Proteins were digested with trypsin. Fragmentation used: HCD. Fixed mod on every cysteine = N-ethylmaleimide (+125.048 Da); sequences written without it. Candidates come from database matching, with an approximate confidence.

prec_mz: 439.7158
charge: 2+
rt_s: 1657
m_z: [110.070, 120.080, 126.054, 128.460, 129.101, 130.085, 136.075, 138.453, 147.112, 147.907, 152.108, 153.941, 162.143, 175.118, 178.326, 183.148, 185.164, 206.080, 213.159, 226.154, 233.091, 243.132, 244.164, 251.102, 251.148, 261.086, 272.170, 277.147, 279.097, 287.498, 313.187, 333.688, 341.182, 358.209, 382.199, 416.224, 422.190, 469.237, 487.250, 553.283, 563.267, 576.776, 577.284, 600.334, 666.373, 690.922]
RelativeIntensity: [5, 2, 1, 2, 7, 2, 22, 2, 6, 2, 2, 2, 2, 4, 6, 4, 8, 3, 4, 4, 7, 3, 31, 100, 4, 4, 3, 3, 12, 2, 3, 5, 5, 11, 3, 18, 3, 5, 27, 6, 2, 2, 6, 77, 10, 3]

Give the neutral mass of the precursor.
It is 877.417 Da, since (m/z − 1.00728) × 2 gives that value.

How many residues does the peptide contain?
It has 7 residues.

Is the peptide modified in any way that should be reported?
No reportable modification.

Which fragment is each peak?
- y1-H2O, 129.101
- y1-NH3, 130.085
- imm. Y, 136.075
- y1, 147.112
- y2-H2O, 226.154
- int(LE), 243.132
- y2, 244.164
- a2, 251.102
- b2-H2O, 261.086
- b2, 279.097
- y3-NH3, 341.182
- y3, 358.209
- y6(2+), 382.199
- y4-H2O, 469.237
- y4, 487.250
- y5, 600.334

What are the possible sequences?
DYLENPK - 0.99

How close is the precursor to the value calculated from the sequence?
Theoretical m/z = 439.7164, thus error = -1.3 ppm.

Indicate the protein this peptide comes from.
Decapping nuclease (Rt10032_c06g2885, A0A511KES1, Rhodotorula toruloides), residues 556 to 562; number of other genes with the same peptide: 2.